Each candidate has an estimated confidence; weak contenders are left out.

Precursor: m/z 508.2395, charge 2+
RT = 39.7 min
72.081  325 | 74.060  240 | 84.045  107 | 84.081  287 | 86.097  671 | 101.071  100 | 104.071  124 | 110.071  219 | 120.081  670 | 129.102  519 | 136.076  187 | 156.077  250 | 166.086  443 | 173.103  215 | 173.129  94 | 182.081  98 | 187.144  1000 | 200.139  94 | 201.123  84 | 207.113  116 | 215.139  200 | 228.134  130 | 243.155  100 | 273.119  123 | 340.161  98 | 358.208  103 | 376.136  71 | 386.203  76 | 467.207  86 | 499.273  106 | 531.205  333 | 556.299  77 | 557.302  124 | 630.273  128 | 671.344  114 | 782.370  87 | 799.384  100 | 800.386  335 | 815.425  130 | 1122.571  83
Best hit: ASNIVPMM(ox)H - weak; ASNIVPM(ox)MH - weak
Protein's organism: Homo sapiens | Neutral mass: 1014.464 Da
Peaks accounted for, taking the likeliest candidate: 156.077: y1+ | 531.205: y4+ | 630.273: y5+ | 273.119: b3+ | 386.203: b4+ | 467.207: y4-CH4SO+ | 358.208: a4+ | 376.136: int PMM(ox) | 72.081: Imm-V | 86.097: Imm-L/I | 110.071: Imm-H

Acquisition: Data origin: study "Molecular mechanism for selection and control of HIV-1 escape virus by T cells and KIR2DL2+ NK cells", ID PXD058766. Species listed for the study: Homo sapiens and Human immunodeficiency virus 1. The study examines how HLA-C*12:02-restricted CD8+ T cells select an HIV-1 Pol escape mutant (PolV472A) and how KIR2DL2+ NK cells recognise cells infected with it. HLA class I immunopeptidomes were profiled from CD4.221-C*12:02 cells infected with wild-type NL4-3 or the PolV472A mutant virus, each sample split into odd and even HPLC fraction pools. Sample details: strain: CD4.221-C*12:02; material: B lymphoblastoid cells; treatment: HIV-1 NL4-3 PolV472A infection; genotype: virus Pol V472A mutant; time: 3 days post infection; extract: HLA class I peptides (W6/32 immunoprecipitation); fraction: odd fraction pool. The peptides were measured without protease digestion. MS used: Q Exactive HF.